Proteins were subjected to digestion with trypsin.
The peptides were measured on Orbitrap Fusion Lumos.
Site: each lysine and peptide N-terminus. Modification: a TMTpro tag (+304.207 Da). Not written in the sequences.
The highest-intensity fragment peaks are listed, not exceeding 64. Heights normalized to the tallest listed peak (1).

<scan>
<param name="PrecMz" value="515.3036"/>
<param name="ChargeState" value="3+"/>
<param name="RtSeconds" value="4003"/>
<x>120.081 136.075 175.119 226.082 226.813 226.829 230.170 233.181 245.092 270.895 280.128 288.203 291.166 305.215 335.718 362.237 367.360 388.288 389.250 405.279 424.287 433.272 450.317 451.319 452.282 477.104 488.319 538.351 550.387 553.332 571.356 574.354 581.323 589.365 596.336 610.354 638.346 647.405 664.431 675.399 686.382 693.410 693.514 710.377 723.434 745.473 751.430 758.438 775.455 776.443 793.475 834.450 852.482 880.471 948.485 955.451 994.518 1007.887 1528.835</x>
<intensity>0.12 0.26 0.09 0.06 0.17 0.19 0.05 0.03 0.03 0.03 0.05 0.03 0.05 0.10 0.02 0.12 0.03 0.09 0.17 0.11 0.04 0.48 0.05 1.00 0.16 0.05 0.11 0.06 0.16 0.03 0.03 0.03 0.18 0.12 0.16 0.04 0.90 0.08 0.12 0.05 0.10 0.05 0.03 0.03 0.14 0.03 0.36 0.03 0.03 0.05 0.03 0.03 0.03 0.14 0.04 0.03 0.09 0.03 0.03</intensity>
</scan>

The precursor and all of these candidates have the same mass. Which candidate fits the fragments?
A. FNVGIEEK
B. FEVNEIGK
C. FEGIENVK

C (FEGIENVK). How many b and y ions does each candidate match? 2 for A, 3 for B and 10 for C.

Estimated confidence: confident, 99%
Annotated peaks:
| m/z | ion |
|---|---|
| 451.32 | y1 |
| 638.35 | b3 |
| 751.43 | b4 |
| 581.32 | b2 |
| 550.39 | y2 |
| 452.28 | b1 |
| 880.47 | b5 |
| 723.43 | a4 |
| 120.08 | F immonium |
| 664.43 | y3 |
| 305.22 | intact tag |
| 994.52 | b6 |
| 647.41 | y3-NH3 |
| 776.44 | y4-NH3 |
| 610.35 | a3 |
| 424.29 | a1 |
| 793.48 | y4 |
| 553.33 | a2 |
| 775.46 | y4-H2O |
| 852.48 | a5 |